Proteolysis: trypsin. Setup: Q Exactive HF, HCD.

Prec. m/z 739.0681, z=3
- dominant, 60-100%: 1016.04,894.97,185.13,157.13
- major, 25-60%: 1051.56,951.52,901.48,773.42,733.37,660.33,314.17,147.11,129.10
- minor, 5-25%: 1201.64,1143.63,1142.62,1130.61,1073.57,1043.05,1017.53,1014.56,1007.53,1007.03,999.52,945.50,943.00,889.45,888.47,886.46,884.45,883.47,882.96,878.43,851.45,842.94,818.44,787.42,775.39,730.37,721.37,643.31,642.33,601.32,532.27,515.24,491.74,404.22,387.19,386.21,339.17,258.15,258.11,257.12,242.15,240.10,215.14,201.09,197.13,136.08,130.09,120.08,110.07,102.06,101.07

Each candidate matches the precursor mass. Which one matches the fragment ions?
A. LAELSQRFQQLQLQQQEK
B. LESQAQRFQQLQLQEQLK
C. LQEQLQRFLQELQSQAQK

A fits best. b and y ions with a match: 19 for A, 2 for B and 3 for C.

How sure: 0.99
Fragment annotation: 147.11 is y1; 404.22 is y3; 532.27 is y4; 660.33 is y5; 773.42 is y6; 901.48 is y7; 1014.56 is y8; 1142.62 is y9; 787.42 is y12^2; 851.45 is y13^2; 894.97 is y14^2; 951.52 is y15^2; 1016.04 is y16^2; 1051.56 is y17^2; 185.13 is b2; 314.17 is b3; 1073.57 is b9; 1201.64 is b10; 601.32 is b10^2; 129.10 is y1-18; 130.09 is y1-17; 258.15 is y2-18; 386.21 is y3-18; 387.19 is y3-17; 515.24 is y4-17; 642.33 is y5-18; 643.31 is y5-17; 883.47 is y7-18; 884.45 is y7-17; 842.94 is y13-17^2; 886.46 is y14-17^2; 943.00 is y15-17^2; 1007.03 is y16-18^2; 1007.53 is y16-17^2; 1043.05 is y17-17^2; 157.13 is a2; 201.09 is internal AE; 240.10 is internal QE-18; 242.15 is internal QL; 257.12 is internal QQ; 258.11 is internal QE; 101.07 is immonium Q; 102.06 is immonium E; 120.08 is immonium F; 1143.63 is y9 iso1